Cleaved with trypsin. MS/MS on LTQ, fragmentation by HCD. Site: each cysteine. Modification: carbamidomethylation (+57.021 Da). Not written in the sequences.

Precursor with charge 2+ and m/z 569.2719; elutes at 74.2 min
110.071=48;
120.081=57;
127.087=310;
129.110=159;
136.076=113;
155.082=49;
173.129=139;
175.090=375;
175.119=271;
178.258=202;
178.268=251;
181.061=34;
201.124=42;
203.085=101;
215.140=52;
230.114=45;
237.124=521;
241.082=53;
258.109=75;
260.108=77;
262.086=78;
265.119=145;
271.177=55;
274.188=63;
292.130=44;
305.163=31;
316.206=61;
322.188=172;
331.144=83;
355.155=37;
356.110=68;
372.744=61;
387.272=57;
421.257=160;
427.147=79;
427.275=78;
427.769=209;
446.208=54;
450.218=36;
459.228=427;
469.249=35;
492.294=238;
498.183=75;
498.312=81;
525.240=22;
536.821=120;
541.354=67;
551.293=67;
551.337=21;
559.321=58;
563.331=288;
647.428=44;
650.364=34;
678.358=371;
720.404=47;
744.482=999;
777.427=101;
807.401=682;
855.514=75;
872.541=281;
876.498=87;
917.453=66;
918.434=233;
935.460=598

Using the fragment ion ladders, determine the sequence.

Converting the precursor at m/z 569.2719 (2+) to neutral mass gives 1136.529 Da.

y series read C-terminus first; origin at water plus a proton (19.018):
y1 175.119: +156.101 = R
y2 322.188: +147.069 = F
y3 421.257: +99.069 = V
y4 492.294: +71.037 = A
y5 563.331: +71.037 = A
y6 678.358: +115.027 = D
y7 807.401: +129.043 = E
y8 935.460: +128.059 = Q
The whole peptide (MH+) lies 202.08 above the last y ion, matching possibly A + M, or D + S, or T + T

b ladder, read from the N-terminal end, beginning with a proton (1.007):
b2 203.085: +202.078 = possibly A + M, or D + S, or T + T
b3 331.144: +128.059 = Q

These steps get as far as [gap 202.078]QEDAAVFR, leaving the gaps open.

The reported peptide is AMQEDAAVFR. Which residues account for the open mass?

The gap of 202.078 is AM, calculated 202.078.
Calculated mass 1136.528 Da; observed 1136.529 Da.

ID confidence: 0.99
Ion assignments: 175.12 [y1], 322.19 [y2], 421.26 [y3], 492.29 [y4], 563.33 [y5], 678.36 [y6], 807.40 [y7], 935.46 [y8], 203.09 [b2], 331.14 [b3], 305.16 [y2-NH3], 917.45 [y8-H2O], 918.43 [y8-NH3], 459.23 [y8-H2O++], 525.24 [y9-NH3++], 175.09 [a2], 230.11 [int QE-CO], 258.11 [int QE], 260.11 [int MQ], 120.08 [Imm-F]